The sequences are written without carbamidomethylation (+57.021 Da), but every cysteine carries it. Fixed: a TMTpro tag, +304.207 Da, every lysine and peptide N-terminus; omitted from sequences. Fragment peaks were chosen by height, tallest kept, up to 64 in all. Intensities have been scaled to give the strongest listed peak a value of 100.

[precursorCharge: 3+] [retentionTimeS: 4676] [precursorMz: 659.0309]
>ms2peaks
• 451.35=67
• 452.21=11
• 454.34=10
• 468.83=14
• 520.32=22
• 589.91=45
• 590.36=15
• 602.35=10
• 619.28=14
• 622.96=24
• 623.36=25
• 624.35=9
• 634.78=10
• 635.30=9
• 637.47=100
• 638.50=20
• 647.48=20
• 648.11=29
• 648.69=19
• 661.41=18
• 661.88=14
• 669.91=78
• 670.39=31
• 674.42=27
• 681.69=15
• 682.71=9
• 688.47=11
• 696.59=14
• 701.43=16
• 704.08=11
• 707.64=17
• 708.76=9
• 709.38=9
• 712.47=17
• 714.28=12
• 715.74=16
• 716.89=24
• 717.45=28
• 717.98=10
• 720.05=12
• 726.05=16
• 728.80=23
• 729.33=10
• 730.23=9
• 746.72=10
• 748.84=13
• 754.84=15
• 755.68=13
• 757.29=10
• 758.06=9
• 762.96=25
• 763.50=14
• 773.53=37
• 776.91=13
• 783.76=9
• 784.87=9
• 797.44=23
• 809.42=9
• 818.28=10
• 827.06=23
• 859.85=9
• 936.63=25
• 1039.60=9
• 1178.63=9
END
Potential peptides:
1. AGLQVYNQCWK	0.99
Modified residues: only the fixed ones | Elemental formula: C77[13C]14H141N19[15N]4O23S | Calculated mass: 1974.0642 Da | Explained intensity: 42% | Bond coverage: 6 of 10
Peaks accounted for: 637.47 = y2; 669.91 = b9^2; 451.35 = y1; 589.91 = b8^2; 773.53 = b5; 674.42 = b4; 762.96 = b10^2; 936.63 = b6; 797.44 = y3; 520.32 = y5^2; 638.50 = y2 13C; 468.83 = b6^2; 452.21 = y1 13C; 1039.60 = y5; 1178.63 = b8

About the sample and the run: The sample is from Macaca mulatta. Sample conditions: run type: fraction series; material: seminal fluid; mixed conditions: pre-THC, moderate THC, heavy THC and post-discontinuation samples plus pooled reference. Protease: trypsin. Mass spectrometer used: Orbitrap Fusion. Fragment masses are of low resolution, good to about 0.5 m/z.